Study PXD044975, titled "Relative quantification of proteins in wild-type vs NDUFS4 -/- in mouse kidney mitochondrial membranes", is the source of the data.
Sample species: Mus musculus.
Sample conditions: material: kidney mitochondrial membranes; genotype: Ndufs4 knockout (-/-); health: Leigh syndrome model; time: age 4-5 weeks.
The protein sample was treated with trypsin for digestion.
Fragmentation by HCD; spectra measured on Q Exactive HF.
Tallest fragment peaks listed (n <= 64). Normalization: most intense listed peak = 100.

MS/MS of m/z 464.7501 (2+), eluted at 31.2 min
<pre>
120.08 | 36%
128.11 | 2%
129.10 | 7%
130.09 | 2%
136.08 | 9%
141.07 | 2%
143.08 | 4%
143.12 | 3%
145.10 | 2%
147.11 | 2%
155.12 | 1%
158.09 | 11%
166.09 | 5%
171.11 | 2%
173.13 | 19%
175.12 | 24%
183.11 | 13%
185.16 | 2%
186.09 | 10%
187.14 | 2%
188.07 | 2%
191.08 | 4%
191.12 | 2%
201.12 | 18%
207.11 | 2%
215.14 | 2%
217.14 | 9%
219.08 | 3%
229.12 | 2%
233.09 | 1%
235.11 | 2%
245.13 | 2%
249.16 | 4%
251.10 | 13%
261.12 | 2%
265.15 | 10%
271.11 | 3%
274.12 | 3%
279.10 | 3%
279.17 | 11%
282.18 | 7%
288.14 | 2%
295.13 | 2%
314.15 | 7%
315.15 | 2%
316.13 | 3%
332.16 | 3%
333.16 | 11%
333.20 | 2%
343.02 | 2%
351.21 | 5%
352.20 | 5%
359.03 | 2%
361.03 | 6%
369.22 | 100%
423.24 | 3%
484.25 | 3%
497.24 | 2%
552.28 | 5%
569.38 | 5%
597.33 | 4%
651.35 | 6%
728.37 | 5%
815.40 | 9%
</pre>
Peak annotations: {"158.09": "y1-NH3", "173.13": "a2", "175.12": "y1", "183.11": "b2-H2O", "191.08": "internal-SM-CO", "201.12": "b2", "217.14": "internal-MI-CO", "219.08": "internal-SM", "229.12": "internal-ID", "245.13": "internal-MI", "314.15": "b3-H2O", "332.16": "b3", "351.21": "y3-H2O", "352.20": "y3-NH3", "369.22": "y3", "484.25": "y4", "597.33": "y5", "728.37": "y6", "815.40": "y7"}
First choice: ISMIDPPR, 80%; or LSMIDPPR, 20%